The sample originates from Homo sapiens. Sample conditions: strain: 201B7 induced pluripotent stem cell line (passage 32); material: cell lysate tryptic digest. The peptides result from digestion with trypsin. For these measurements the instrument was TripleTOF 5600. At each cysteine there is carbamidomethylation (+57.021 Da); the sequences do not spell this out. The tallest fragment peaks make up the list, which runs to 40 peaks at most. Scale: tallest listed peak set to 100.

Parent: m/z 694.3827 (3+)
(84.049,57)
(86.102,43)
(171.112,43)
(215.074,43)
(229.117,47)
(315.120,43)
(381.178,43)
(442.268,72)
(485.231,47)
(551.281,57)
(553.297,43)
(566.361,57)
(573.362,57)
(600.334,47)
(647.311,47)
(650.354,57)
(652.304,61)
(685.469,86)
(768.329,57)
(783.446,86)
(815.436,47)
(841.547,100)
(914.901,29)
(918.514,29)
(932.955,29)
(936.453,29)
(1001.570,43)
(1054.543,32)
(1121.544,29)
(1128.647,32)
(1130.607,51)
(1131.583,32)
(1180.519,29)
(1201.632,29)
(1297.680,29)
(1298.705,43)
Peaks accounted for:
| m/z | ion |
|---|---|
| 685.469 | y(6) |
| 841.547 | y(8) +GV |
| 1001.570 | y(9) +C |
| 1130.607 | y(10) +E |
| 1201.632 | y(11) +A |
| 1298.705 | y(12) +P |
| 171.112 | b(2) +AV |
| 783.446 | b(8) |
| 442.268 | y(4)-NH3 |
Plausible peptides:
- AVLDGLLTPAECGVLLQLAK: 90%
Modified residues: only the fixed ones
Chemical formula: C93H161N23O28S
Theoretical neutral mass: 2080.1602 Da
Error: -16.3 ppm
Bond coverage: 7 of 19
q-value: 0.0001
Source protein: Prolyl 3-hydroxylase 3 (P3H3, Q8IVL6)
Protein's organism: Homo sapiens
Measured neutral mass: 2080.126 Da